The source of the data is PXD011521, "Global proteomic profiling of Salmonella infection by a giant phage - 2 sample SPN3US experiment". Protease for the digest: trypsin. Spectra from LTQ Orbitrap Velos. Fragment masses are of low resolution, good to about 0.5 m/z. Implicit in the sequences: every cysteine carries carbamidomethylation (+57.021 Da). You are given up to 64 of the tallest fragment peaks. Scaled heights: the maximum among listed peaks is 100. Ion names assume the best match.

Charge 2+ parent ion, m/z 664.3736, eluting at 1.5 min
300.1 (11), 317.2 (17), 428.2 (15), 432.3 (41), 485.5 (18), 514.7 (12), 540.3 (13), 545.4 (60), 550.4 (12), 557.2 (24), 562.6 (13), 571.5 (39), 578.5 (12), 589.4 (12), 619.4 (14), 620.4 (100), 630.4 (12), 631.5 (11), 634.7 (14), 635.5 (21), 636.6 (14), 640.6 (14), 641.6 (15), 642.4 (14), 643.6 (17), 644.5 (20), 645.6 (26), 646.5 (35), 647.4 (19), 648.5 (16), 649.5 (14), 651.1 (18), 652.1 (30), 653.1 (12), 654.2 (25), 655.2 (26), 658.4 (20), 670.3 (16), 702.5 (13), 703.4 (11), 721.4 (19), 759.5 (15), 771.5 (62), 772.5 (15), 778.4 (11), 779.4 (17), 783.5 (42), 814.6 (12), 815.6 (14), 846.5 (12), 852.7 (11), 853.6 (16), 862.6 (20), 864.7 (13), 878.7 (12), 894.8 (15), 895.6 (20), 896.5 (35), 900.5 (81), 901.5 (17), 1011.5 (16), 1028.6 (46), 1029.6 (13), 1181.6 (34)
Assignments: 300.1 (b(3)), 317.2 (y(3)), 428.2 (b(4)), 432.3 (y(4)), 540.3 (b(5)-NH3), 545.4 (y(5)), 557.2 (b(5)), 571.5 (y(10)(2+)), 658.4 (y(6)), 670.3 (b(6)), 771.5 (y(7)), 772.5 (y(7) iso1), 783.5 (b(7)), 896.5 (b(8)), 900.5 (y(8)), 901.5 (y(8) iso1), 1011.5 (b(9)), 1028.6 (y(9)), 1029.6 (y(9) iso1), 1181.6 (b(11))
Proposed peptides:
1. N[+0.9840]ALQELIIDGIK	0.50
2. N[+0.9840]ALQELILDGIK	0.50
The I/L forms fit the peaks equally well.
Measured neutral mass: 1326.733 Da